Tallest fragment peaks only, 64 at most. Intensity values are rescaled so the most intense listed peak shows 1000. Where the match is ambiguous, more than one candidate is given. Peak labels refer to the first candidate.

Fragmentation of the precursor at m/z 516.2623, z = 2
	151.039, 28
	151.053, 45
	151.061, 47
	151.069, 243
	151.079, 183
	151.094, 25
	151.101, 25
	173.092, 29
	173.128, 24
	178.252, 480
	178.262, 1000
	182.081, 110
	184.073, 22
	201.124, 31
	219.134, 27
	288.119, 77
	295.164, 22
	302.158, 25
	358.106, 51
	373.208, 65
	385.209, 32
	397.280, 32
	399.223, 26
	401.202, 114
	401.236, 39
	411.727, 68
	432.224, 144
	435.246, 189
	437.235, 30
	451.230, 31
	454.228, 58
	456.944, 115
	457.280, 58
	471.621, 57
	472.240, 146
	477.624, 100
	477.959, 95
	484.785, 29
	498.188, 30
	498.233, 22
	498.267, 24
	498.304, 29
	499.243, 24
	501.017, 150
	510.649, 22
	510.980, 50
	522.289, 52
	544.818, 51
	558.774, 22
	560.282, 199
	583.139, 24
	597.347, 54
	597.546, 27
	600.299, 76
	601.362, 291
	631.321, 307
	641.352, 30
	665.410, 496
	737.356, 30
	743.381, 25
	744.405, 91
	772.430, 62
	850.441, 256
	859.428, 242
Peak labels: {"173.092": "b(2)", "182.081": "y(1)", "288.119": "b(3)", "295.164": "y(2)", "373.208": "a(4)", "401.202": "b(4)", "432.224": "y(3)", "454.228": "b(5)-18", "472.240": "b(5)", "560.282": "y(4)", "600.299": "b(6)", "631.321": "y(5)", "737.356": "b(7)", "744.405": "y(6)", "850.441": "b(8)", "859.428": "y(7)"}
Rank 1: ATDLAQHLY [99%]
Molecular formula: C46H70N12O15
Monoisotopic mass: 1030.5084 Da
Precursor mass error: +1.6 ppm
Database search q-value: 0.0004
Order not shown by the fragments: A1-T2

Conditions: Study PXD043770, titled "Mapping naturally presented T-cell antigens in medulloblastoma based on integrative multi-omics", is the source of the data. Species of origin: Homo sapiens. Recorded for this sample: material: brain tumor tissue; clinical group: medulloblastoma; extract: HLA class I immunoprecipitation (W6/32). No enzymatic digestion preceded the measurement of these peptides. The peptide ions were fragmented by CID; the mass spectrometer was Orbitrap Fusion Lumos.